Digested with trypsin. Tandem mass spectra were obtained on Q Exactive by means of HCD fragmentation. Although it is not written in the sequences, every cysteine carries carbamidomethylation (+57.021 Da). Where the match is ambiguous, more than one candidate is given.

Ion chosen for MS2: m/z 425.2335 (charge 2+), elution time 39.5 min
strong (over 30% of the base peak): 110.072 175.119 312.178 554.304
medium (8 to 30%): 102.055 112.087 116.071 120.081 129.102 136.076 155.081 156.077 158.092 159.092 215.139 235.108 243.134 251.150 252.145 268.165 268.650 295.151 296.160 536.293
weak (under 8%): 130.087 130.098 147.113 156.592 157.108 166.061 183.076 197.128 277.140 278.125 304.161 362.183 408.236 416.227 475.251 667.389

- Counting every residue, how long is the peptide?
  The peptide has 7 residues.

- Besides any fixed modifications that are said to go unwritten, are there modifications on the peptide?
  Yes, the peptide is modified: cyclisation to pyroglutamate on the N-terminus.

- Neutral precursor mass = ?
  Computed: 848.452 Da. Method: (m/z − 1.00728) × 2.

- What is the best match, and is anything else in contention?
  (-17.03)-QALELHR (fairly confident, 95%)

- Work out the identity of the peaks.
  175.119 (y1) | 312.178 (y2) | 554.304 (y4) | 667.389 (y5) | 183.076 (b2) | 296.160 (b3) | 157.108 (y1-H2O) | 158.092 (y1-NH3) | 295.151 (y2-NH3) | 408.236 (y3-NH3) | 536.293 (y4-H2O) | 268.650 (y4-H2O++) | 155.081 (a2) | 268.165 (a3) | 416.227 (precursor-H2O++) | 215.139 (internal LE-CO) | 243.134 (internal LE) | 251.150 (internal LH) | 102.055 (immonium E) | 110.072 (immonium H) | 112.087 (immonium R-NH3)

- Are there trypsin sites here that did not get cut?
  None present.

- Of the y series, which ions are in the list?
  y1, y2, y4 and y5.

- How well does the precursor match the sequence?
  By calculation the m/z is 425.2325, which means an error of +2.3 ppm.

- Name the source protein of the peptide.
  BMA-NOAH-1, isoform a (bma-noah-1, A0A0K0J6N4), residues 767 to 773.